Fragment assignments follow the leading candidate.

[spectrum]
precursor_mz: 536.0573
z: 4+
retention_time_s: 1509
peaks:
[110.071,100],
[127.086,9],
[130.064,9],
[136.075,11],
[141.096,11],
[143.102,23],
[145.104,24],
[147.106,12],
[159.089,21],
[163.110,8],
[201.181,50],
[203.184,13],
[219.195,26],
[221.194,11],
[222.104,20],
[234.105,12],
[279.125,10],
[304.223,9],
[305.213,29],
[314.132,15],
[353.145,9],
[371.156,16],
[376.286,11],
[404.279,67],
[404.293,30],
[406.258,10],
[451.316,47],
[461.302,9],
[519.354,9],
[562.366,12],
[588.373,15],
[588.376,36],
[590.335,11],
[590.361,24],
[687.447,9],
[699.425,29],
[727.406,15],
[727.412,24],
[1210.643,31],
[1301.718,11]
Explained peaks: 110.071 immonium H | 404.279 b1 | 451.316 y1 | 588.376 y2 | 1210.643 b8 | 699.425 a3 | 305.213 whole tag | 590.361 b2 | 727.412 b3 | 159.089 immonium W | 371.156 internal-GPTD | 314.132 internal-PTD | 562.366 a2 | 1301.718 y9 | 376.286 a1 | 687.447 y3
Putative peptide: (itraq8)-VWHIGPTDLMVHK(itraq8), near certain
Intensity explained: 57%
Bond coverage: 8 of 12
Observed mass: 2140.200 Da
Order not fixed by the main ion series: G5-D8, L9-M10

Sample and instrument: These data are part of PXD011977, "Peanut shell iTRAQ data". The origin of the sample is Arachis hypogaea. Conditions of this sample: run type: fraction series; material: shell; extract: high-pH reversed-phase peptide fraction; itraq channels: mixed treatment conditions. Digestion of the proteins employed trypsin. Analysis was carried out on TripleTOF 5600.